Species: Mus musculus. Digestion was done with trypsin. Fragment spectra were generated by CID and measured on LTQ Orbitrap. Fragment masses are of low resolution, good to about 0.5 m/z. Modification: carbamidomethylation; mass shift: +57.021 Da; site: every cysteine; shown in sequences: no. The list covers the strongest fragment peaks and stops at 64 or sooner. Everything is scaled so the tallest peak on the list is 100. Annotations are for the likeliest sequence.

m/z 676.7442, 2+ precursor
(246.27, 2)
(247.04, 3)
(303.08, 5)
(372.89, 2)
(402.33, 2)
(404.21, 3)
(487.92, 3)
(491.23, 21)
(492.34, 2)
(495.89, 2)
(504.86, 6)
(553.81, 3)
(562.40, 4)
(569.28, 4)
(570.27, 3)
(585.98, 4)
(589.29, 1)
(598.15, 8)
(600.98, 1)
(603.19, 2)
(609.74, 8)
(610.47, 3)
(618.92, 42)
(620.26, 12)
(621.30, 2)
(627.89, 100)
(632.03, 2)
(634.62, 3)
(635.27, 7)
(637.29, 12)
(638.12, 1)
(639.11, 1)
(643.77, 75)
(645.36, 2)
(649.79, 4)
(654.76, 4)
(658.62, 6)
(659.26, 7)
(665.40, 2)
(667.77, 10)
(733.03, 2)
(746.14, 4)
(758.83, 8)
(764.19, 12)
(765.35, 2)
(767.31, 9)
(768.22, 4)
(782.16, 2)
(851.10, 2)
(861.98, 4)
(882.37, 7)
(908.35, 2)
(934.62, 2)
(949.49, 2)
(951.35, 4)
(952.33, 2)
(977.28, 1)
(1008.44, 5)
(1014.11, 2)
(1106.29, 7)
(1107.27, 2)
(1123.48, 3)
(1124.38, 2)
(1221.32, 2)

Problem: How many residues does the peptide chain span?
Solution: 12 amino acid residues.

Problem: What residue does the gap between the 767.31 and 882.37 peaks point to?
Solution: Spacing 115.06 -> aspartate (D), residue mass 115.03.

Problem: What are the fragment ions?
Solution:
mz,ion
627.89,precursor-H3PO4(2+)
491.23,y_5
620.26,y_6
764.19,b_7-H3PO4
667.77,precursor-H2O(2+)
767.31,y_7
1106.29,y_10
882.37,y_8
635.27,b_6-H3PO4
303.08,y_3
1008.44,y_10-H3PO4
951.35,y_9-H3PO4
585.98,b_5
768.22,y_7 13C
404.21,y_4
553.81,y_10(2+)
247.04,b_2
1123.48,y_11-H3PO4
765.35,b_7-H3PO4 13C
733.03,b_6
492.34,y_5 13C
621.30,y_6 13C
1124.38,y_11-H3PO4 13C

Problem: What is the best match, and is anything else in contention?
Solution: MDGS[+79.9663]DFESTGAR - 0.99

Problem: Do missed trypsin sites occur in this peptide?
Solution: Zero.

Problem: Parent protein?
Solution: Inhibitor of growth protein 5 (Ing5, Q9D8Y8), residues 115 to 126.

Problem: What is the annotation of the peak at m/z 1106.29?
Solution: mz=1106.29; ion=y_10; description=the last 10 residues (GSDFESTGAR), charge 1+